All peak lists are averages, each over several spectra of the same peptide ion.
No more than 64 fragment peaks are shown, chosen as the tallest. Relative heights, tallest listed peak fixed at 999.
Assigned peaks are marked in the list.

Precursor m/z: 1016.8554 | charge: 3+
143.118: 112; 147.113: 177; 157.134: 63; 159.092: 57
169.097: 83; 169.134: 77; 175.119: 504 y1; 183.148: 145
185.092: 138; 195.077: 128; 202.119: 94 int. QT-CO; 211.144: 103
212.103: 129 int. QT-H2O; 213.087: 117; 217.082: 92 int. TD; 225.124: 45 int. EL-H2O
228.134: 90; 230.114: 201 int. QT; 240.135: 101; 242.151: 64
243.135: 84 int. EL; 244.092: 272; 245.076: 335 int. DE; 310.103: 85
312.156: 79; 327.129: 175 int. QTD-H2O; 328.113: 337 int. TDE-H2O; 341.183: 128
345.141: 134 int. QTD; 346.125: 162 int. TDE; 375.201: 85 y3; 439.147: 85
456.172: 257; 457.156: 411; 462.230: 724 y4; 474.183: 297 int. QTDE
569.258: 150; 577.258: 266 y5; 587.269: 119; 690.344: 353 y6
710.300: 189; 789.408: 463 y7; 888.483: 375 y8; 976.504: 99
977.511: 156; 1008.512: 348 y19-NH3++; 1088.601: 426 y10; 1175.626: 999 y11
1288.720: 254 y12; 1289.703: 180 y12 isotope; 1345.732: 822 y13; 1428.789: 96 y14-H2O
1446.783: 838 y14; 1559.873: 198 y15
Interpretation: MIDGQTITRQTDELTGLSSLVVLDSAER
Conf.: 90%
Lower-ranked matches: nothing close
Share of listed intensity explained: 72%
Bond coverage: 13 of 27
Protein match: DNA-directed RNA polymerase subunit beta' (rpoC, P0A8T7)
Protein's organism: Escherichia coli

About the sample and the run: Source species: Escherichia coli. Ion dissociation was performed by HCD.